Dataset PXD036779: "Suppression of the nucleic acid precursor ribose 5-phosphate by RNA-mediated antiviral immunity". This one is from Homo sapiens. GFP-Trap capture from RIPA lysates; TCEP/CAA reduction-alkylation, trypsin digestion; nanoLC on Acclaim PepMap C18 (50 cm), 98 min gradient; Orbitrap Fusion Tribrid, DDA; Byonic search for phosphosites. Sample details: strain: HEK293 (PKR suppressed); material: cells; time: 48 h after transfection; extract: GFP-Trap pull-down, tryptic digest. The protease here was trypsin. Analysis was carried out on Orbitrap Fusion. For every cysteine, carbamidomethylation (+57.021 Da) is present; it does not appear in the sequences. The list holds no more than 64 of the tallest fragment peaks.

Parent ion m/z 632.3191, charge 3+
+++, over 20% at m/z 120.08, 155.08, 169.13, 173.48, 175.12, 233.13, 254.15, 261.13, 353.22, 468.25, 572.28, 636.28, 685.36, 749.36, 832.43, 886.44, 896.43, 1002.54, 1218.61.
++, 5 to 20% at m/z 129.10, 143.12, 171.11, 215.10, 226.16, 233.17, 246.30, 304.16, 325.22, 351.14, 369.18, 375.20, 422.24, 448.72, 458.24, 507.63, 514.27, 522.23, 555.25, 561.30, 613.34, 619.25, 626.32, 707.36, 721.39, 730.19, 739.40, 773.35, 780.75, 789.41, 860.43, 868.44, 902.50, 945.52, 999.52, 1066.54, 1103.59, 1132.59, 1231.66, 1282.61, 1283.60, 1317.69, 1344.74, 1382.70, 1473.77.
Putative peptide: M(+15.99)IPGVVDTGLFINM(+15.99)AER, firm, 99%
PTMs: oxidation on M1 and oxidation on M14 | Molecular formula: C82H135N21O26S2 | Monoisotopic mass: 1893.9329 Da | Explained intensity: 70% | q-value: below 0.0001 | Protein match: Ribose-5-phosphate isomerase (RPIA, P49247) | Species: Homo sapiens | Observed mass: 1893.935 Da | Stretches of unproven order: M1-I2, P3-V5, D7-T8
Fragment annotation:
175.12  y1
304.16  y2
375.20  y3
522.23  y4
636.28  y5
749.36  y6
896.43  y7
448.72  y7++
1066.54  y9
1282.61  y11
261.13  b2
514.27  b5
613.34  b6
886.44  b9
999.52  b10
458.24  y4-CH4SO
572.28  y5-CH4SO
619.25  y5-NH3
685.36  y6-CH4SO
832.43  y7-CH4SO
945.52  y8-CH4SO
1002.54  y9-CH4SO
1103.59  y10-CH4SO
1218.61  y11-CH4SO
1317.69  y12-CH4SO
1473.77  y14-CH4SO
233.13  a2
626.32  precursor-H2O+++
254.15  int(PGV)
353.22  int(PGVV)
468.25  int(PGVVD)
120.08  immonium F
1283.60  y11 isotope